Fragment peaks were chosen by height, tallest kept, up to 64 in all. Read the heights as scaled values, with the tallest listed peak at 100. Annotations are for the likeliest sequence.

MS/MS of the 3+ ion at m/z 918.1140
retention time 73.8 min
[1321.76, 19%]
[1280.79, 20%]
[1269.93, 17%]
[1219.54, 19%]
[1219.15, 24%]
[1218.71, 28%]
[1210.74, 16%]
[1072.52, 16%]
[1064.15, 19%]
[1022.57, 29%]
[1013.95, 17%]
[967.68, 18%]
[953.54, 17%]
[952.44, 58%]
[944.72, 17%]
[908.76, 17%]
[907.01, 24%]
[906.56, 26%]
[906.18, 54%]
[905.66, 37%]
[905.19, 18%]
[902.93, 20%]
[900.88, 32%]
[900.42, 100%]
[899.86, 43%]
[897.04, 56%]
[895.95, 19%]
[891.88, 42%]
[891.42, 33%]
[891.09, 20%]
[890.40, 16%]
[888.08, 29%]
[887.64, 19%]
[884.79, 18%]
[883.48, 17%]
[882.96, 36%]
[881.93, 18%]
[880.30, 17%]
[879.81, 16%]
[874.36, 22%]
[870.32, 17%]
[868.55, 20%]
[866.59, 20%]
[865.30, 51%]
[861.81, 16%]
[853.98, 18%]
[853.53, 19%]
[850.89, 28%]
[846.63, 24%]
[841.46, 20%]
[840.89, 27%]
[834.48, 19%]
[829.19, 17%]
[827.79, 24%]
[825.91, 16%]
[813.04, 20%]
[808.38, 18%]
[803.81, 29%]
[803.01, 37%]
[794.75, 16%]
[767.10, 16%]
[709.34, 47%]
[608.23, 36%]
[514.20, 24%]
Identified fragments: b17(2+) at 900.42; y8 at 952.44; y7 at 865.30; y5 at 709.34; y4 at 608.23; b17-H2O(2+) at 891.42; y22(2+) at 1218.71; y23(3+) at 846.63; y15(2+) at 853.53; y6 at 808.38; y24(3+) at 880.30; y8 isotope at 953.54; b21(2+) at 1072.52
Putative peptide: LTTPSFGDLNHLISATMSGVTC(+57.02)C(+57.02)LR via the M+1 peak
Assignment confidence: about even
Could also be: LTTPSFGDLN(+0.98)HLISATMSGVTC(+57.02)C(+57.02)LR (less likely)
Observed mass: 2751.320 Da (M+1 peak)

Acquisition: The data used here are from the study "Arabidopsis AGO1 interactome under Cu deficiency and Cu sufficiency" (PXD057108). The sample material stems from Arabidopsis thaliana. The sample: strain: Col-0; material: seedlings; time: 12 days growth; extract: Strep-Tactin affinity purification of TST-AGO1 complexes. Proteolysis: trypsin. Mass spectrometer Orbitrap Fusion, fragmentation CID. Fragments were measured at unit resolution, so match them within 0.5 m/z.